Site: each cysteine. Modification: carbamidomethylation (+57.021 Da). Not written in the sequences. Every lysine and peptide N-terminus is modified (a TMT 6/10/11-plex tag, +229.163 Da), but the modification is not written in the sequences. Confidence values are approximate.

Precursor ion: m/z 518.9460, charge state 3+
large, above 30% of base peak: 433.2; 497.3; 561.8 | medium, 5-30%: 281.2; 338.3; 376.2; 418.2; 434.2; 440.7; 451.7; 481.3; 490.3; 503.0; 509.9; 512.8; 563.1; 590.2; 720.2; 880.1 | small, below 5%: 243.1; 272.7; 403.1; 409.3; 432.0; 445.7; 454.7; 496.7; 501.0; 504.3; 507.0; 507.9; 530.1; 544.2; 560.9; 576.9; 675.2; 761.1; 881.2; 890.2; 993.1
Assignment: DDFLCLEGK
Confidence in the match: 99%
Other contenders: none found
Monoisotopic mass: 1553.8165 Da
Bond coverage: 5 of 8
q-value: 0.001
Protein match: Plasma membrane calcium-transporting ATPase 4 (Atp2b4, Q6Q477)
Species: Mus musculus
Observed mass: 1553.816 Da
Ion assignments: b7++ = 561.8, y2 = 433.2, b6++ = 497.3, b5++ = 440.7, b8++ = 590.2, b5 = 880.1, y4++ = 338.3, prec-H2O+++ = 512.8, y1 = 376.2, y5++ = 418.2, b4 = 720.2, y2 isotope = 434.2, y4 = 675.2, b5 isotope = 881.2

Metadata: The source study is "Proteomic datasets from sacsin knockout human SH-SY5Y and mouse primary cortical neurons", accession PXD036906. The sample was taken from Mus musculus. Peptides were generated by digestion with trypsin. Fragmentation was carried out by CID. Fragments were measured at unit resolution, so match them within 0.5 m/z.